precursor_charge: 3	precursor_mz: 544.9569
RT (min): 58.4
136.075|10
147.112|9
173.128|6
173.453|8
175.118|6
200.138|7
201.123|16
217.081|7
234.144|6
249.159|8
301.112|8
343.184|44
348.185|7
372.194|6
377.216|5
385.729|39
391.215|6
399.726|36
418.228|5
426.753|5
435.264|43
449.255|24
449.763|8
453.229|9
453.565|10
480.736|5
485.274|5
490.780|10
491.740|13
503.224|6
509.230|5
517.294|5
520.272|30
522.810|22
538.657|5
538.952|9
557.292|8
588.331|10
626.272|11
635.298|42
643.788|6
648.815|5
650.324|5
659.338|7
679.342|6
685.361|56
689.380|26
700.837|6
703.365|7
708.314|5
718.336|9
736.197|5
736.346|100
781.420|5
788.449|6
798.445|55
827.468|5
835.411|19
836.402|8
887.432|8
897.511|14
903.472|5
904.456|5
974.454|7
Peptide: NLRK[Carboxymethyl]DIVTDATNSK
Certainty: 0.70
Next best: something else (0.30)
Observed mass: 1631.849 Da
Ions assigned: 147.112 (y1); 234.144 (y2); 348.185 (y3); 520.272 (y5); 635.298 (y6); 736.346 (y7); 835.411 (y8); 703.365 (y12^2+); 685.361 (b5); 343.184 (b5^2+); 798.445 (b6); 399.726 (b6^2+); 897.511 (b7); 449.255 (b7^2+); 557.292 (b9^2+); 718.336 (y7-18); 781.420 (b6-17); 391.215 (b6-17^2+); 490.780 (b8-18^2+); 200.138 (a2); 538.952 (prec-18^3+); 173.128 (int VT-28); 201.123 (int VT); 217.081 (int TD)

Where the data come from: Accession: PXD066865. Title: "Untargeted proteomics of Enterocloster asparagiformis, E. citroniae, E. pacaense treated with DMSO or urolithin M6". Study of urolithin metabolism by gut Enterocloster species. Cultures of E. asparagiformis, E. citroniae and E. pacaense were treated with urolithin M6 or DMSO vehicle, and untargeted proteomics was used to find proteins induced by the urolithin, leading to a 10-hydroxy urolithin dehydroxylase operon (uxd). Experimental condition: material: cell lysate; treatment: vehicle (DMSO); time: 4 h. The proteins underwent trypsin digestion. The instrument in this experiment was Orbitrap Fusion.